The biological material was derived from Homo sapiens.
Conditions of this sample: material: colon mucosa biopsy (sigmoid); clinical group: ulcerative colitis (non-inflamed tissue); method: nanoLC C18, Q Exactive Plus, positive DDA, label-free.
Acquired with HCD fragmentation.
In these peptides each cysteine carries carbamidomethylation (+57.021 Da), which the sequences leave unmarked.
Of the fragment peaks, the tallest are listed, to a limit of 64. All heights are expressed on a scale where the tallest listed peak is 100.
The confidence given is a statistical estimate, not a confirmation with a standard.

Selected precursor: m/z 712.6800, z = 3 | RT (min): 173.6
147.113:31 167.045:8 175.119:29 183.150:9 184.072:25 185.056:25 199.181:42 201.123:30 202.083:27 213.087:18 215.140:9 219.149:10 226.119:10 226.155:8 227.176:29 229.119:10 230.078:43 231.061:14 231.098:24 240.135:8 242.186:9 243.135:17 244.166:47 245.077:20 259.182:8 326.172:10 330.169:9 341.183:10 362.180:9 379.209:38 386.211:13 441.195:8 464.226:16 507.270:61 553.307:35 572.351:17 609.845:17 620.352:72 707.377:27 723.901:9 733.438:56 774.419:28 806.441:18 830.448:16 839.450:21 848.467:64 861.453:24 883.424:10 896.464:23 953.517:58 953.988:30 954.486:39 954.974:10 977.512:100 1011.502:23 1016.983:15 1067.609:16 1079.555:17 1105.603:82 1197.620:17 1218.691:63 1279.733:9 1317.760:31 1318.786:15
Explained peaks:
977.512 y8
1105.603 y9
620.352 y5
848.467 y7
1218.691 y10
507.270 y4
733.438 y6
230.078 b2
199.181 II-28 internal
954.486 y16^2+ 13C
379.209 y3
553.307 y9^2+
1317.760 y11
201.123 EV-28 internal
953.988 y16^2+
175.119 y1
227.176 II internal
774.419 y13^2+
202.083 a2
231.098 ET internal
1011.502 y17^2+
896.464 y15^2+
245.077 DE internal
213.087 ET-18 internal
609.845 y10^2+
830.448 y7-18
231.061 DD internal
229.119 EV internal
242.186 LK internal
362.180 y3-17
330.169 TEV internal
723.901 y12^2+
Sequence: NDDDETEVLKEDIIQGFR
Probability correct: 99%
Next best: n/a
Molecular formula: C90H142N24O36; Monoisotopic mass: 2135.0019 Da; Error: +7.6 ppm; Share of listed intensity explained: 67%; Backbone bonds with an ion: 15 of 17; Taxon: Homo sapiens; Order not shown by the fragments: D4-E5, G16-F17